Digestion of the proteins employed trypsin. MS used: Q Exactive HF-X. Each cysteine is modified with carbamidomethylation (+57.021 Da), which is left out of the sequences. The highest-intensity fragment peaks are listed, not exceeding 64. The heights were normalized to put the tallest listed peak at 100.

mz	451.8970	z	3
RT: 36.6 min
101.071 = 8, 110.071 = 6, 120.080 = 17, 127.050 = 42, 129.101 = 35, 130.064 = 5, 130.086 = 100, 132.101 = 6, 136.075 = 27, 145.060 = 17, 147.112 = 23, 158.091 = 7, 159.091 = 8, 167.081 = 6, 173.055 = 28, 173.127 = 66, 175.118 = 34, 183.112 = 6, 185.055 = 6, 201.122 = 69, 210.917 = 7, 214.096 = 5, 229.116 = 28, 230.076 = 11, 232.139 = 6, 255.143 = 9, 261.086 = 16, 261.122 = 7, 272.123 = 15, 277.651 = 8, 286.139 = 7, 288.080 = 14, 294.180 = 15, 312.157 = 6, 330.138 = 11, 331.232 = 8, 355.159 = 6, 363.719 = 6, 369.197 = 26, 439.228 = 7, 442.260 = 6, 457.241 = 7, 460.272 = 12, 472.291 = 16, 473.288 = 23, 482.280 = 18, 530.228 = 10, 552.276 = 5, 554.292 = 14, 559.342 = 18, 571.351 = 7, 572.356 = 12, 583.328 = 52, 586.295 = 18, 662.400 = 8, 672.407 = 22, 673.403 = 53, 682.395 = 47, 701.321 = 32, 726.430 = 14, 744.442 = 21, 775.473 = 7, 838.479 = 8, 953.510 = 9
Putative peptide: GDDLDGVVTLGHR [almost certain, 99%]
Theoretical neutral mass: 1352.6684 Da
Cleavages seen: 9 of 12
Ions assigned:
175.118 y1
369.197 y3
482.280 y4
583.328 y5
682.395 y6
838.479 y8
953.510 y9
173.055 b2
288.080 b3
158.091 y1-NH3
145.060 a2
272.123 internal-DGV
286.139 internal-LDG
110.071 immonium H